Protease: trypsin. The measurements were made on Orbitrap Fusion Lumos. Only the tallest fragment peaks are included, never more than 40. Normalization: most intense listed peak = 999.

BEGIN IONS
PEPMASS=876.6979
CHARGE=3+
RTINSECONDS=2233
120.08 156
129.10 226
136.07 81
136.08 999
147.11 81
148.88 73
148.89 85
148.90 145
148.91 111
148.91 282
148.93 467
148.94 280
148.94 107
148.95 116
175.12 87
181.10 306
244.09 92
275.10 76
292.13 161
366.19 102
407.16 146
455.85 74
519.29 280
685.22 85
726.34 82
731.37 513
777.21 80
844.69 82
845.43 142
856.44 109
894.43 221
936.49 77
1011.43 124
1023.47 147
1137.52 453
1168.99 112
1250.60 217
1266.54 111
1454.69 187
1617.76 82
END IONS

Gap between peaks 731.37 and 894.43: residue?
The distance between the peaks is 163.06, which fits the residue mass of tyrosine (Y), 163.06.

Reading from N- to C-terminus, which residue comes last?
The residue is arginine (R).

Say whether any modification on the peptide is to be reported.
Yes. What should be reported: carbamidomethylation on C8.

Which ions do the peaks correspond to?
175.12  y1
519.29  y4
731.37  y6
366.19  y6++
894.43  y7
1023.47  y8
1137.52  y9
1250.60  y10
1454.69  y12
1617.76  y13
1011.43  y16++
1168.99  y19++
292.13  b2
407.16  b3
275.10  b2-NH3
244.09  internal QD
120.08  imm F
136.08  imm Y

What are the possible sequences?
1. YQDAEDEC[Carbamidomethyl]YGFINEYPDSKER (confidence 99%)

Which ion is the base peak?
The identity of the m/z 136.08 peak is imm Y: the immonium ion of tyrosine.